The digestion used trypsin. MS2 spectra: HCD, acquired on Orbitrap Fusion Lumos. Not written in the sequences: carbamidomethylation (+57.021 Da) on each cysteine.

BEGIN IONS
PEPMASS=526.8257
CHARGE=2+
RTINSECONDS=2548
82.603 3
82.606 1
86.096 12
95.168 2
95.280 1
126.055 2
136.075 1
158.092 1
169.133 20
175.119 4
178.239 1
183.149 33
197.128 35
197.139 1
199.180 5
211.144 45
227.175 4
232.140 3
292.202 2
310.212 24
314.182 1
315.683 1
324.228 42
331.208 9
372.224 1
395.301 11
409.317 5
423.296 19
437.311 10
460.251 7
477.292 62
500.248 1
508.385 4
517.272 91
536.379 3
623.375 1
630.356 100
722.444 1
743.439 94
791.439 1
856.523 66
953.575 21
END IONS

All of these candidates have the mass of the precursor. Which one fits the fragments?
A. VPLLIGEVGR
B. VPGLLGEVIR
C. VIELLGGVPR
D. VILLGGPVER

(A)

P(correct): 99%
Marked peaks: 630.36: y6, 743.44: y7, 517.27: y5, 856.52: y8, 477.29: y9^2+, 211.14: internal-PL, 324.23: internal-PLL, 197.13: b2, 183.15: internal-PL-28, 310.21: b3, 953.58: y9, 169.13: a2, 423.30: b4, 86.10: Imm-L/I, 395.30: a4, 437.31: internal-PLLI, 331.21: y3, 460.25: y4, 199.18: internal-LL-28, 227.18: internal-LL, 508.39: a5, 175.12: y1, 536.38: b5, 232.14: y2, 292.20: b3-18, 623.38: internal-PLLIGE, 722.44: b7, 500.25: y5-17, 314.18: y3-17, 372.22: y7^2+, 158.09: y1-17, 315.68: y6^2+